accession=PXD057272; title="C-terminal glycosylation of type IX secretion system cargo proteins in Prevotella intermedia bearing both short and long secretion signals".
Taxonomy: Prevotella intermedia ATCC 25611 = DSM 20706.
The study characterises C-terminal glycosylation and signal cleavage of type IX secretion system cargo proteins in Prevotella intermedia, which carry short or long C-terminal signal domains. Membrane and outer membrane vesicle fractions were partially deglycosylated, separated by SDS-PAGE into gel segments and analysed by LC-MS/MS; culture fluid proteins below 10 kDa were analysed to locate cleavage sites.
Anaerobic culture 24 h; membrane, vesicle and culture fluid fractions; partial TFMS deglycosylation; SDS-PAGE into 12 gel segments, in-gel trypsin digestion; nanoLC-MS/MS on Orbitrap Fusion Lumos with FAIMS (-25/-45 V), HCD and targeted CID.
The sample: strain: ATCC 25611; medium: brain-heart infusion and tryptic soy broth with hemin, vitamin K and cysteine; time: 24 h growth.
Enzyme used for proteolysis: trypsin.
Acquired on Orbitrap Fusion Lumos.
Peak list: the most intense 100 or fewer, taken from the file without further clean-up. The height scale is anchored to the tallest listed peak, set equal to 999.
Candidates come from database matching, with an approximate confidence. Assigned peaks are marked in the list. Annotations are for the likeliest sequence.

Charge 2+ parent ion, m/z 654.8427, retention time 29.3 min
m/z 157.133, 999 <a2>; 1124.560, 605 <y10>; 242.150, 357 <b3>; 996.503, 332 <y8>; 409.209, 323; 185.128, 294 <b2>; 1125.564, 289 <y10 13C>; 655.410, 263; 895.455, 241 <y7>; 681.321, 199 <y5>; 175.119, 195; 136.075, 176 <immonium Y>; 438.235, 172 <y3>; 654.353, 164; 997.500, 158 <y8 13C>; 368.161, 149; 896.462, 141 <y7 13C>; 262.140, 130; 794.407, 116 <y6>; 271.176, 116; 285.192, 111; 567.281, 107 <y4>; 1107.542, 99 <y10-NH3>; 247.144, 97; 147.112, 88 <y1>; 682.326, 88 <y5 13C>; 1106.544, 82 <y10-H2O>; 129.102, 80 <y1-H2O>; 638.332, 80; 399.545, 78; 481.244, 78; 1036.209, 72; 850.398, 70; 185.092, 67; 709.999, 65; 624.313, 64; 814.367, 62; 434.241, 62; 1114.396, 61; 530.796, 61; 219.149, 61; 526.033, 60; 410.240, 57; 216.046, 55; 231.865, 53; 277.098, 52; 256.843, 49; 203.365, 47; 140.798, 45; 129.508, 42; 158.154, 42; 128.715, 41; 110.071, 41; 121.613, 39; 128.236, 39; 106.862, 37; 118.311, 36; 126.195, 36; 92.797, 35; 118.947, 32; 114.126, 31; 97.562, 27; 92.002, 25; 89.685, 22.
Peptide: AIGATTLNEYQK
Probability correct: 0.99
Modifications: none
Molecular formula: C57H93N15O20
Monoisotopic mass: 1307.6721 Da
Matched intensity: 58%
Backbone bonds with an ion: 9 of 11
From protein: Chaperone protein ClpB (clpB, A0A2G9IGD8)
Position in protein: 308-319
Taxon: Prevotella intermedia
Order taken from the database: A1-I2, Y10-Q11